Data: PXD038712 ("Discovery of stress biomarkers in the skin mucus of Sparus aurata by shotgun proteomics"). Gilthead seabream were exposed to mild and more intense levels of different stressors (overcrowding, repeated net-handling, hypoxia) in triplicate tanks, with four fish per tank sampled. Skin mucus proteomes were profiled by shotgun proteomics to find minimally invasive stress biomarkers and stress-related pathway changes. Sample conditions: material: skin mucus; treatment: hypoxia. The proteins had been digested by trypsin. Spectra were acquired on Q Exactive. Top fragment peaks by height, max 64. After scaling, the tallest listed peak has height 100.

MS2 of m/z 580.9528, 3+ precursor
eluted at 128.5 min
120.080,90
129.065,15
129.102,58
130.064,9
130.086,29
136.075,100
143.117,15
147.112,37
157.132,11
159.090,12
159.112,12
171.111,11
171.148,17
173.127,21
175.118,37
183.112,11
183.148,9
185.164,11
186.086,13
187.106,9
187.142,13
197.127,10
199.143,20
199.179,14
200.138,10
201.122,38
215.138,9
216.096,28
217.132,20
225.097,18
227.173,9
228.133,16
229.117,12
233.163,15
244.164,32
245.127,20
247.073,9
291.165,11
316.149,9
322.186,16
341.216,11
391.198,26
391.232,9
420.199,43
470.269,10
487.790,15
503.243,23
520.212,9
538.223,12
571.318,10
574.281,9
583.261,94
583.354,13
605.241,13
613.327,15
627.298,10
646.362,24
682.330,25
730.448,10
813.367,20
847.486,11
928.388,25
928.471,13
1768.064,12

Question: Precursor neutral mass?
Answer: Applying (m/z − 1.00728) × 3 yields 1739.837 Da.

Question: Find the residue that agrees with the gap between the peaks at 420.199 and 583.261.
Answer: Spacing 163.062 -> tyrosine (Y), residue mass 163.063.

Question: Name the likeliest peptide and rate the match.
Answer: TNIGQVTVDMVYGGMR - 99%

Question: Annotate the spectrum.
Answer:
y_1+ +R: 175.118
y_4+ +GGM: 420.199
y_5+ +Y: 583.261
y_6+ +V: 682.330
y_7+ +M: 813.367
y_8+ +D: 928.388
b_2+ +TN: 216.096
b_6+: 613.327
b_9+ +TVD: 928.471
int(TVD): 316.149
immonium Y: 136.075

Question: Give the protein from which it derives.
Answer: Citrate synthase (CS, A0A0B4KJH3), residues 61 to 76.

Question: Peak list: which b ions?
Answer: b2, b6 and b9.

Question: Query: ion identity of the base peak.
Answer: m/z 136.075 corresponds to immonium Y, i.e. the immonium ion of tyrosine.